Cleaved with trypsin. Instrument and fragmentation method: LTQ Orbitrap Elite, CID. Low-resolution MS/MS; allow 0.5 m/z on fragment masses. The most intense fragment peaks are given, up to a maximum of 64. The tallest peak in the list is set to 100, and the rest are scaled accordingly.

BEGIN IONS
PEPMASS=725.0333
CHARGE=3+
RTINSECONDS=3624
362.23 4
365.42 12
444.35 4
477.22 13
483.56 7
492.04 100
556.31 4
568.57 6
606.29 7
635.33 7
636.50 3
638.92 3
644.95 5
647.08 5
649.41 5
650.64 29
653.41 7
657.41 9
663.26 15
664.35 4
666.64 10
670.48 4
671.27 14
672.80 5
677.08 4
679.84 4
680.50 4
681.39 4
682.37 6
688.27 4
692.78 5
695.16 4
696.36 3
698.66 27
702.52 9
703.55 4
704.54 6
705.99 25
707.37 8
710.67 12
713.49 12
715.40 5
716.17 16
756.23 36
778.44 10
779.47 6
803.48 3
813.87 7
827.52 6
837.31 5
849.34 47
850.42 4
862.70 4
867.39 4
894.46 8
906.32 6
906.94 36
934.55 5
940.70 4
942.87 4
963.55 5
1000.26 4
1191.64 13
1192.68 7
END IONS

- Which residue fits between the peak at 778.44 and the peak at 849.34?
  The two peaks differ by 70.90; this matches alanine (A), residue mass 71.04.

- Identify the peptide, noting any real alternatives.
  (-17.03)-QLHDWDANLDPLVENRVR - 0.99

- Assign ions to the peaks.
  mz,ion
492.04,y8^2+
698.66,y12^2+
756.23,y13^2+
906.94,y15^2+
650.64,y16^3+
362.23,b3
477.22,b4
663.26,b5
778.44,b6
849.34,b7
963.55,b8
1191.64,b10
664.35,b5 13C
779.47,b6 13C
850.42,b7 13C

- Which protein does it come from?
  Histidinol dehydrogenase (hisD, A0A1E7YM99), residues 17 to 34.

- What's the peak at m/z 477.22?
  At m/z 477.22: b4, corresponding to the first 4 residues (QLHD), charge 1+.

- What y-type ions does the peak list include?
  y8, y12, y13, y15 and y16.

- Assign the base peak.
  The m/z 492.04 peak is y8^2+, meaning the last 8 residues (PLVENRVR), charge 2+.